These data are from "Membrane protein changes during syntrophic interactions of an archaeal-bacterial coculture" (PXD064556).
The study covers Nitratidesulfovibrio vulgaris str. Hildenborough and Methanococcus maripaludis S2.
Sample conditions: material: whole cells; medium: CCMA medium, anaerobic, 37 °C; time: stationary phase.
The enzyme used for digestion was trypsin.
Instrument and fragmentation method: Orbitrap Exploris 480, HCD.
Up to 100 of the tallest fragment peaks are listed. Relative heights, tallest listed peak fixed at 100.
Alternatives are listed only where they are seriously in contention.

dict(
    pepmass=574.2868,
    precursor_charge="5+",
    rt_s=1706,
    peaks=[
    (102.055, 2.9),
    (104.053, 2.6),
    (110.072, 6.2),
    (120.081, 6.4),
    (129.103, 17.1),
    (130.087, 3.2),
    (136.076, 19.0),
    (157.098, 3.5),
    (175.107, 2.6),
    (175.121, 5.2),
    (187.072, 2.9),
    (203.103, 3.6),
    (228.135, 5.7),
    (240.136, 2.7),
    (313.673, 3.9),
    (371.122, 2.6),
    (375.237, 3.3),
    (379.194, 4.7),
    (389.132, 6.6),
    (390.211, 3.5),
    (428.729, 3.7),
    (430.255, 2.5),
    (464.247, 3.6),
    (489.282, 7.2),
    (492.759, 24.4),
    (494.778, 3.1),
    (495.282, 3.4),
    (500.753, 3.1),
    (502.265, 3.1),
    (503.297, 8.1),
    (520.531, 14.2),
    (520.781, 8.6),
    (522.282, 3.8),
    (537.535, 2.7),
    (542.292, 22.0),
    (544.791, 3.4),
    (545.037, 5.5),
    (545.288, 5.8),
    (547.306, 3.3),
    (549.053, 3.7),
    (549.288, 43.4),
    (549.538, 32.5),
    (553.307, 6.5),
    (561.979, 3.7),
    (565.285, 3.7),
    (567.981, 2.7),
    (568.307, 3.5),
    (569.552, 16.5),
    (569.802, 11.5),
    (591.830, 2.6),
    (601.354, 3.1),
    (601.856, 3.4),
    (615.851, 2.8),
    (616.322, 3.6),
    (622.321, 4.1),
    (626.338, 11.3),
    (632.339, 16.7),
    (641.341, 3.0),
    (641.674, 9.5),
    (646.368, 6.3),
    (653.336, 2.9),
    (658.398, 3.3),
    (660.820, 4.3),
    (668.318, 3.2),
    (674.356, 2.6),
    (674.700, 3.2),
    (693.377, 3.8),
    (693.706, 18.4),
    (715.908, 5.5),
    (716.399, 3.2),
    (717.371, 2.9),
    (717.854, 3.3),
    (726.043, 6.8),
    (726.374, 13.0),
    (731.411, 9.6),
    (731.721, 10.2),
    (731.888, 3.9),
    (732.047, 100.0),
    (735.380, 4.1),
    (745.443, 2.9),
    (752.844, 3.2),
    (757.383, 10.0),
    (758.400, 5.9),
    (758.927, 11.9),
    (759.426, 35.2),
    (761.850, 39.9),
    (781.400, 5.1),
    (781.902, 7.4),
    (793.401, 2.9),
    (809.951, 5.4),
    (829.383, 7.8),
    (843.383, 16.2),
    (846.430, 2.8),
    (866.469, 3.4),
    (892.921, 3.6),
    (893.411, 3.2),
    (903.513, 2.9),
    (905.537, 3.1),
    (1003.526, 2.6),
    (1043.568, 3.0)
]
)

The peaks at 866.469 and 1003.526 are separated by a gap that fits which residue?
The spacing of 137.057 matches histidine (H), whose residue mass is 137.059.

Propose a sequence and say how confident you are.
AVRPQWQHMGESDYVVGAVMHVNTR
Estimated confidence: high, 99%

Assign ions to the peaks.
{"immonium E": 102.055, "immonium M": 104.053, "immonium H": 110.072, "immonium Y": 136.076, "y1": 175.121, "VGA internal": 228.135, "y5^2": 313.673, "y6^2": 379.194, "GESD internal": 389.132, "y3": 390.211, "y7^2": 428.729, "y8^2": 464.247, "y4": 489.282, "y9^2": 492.759, "b8^2": 502.265, "y10^2": 542.292, "y11^2": 591.830, "y5": 626.338, "b11^2": 660.820, "b13-H2O^2": 752.844, "y6": 757.383, "b13^2": 761.850, "b14^2": 843.383, "b7": 866.469, "b15^2": 892.921, "b8": 1003.526}

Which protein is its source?
Glutamate synthase, amidotransferase subunit, putative (DVU_1822, Q72B17, Nitratidesulfovibrio vulgaris), residues 120 to 144.

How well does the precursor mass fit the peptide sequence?
+7.7 ppm, based on a calculated m/z of 574.2824.

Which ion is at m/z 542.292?
The ion observed at m/z 542.292 is y10^2. It represents the last 10 residues (VGAVMHVNTR), charge 2+.

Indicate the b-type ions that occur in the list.
b7, b8, b11, b13, b14 and b15.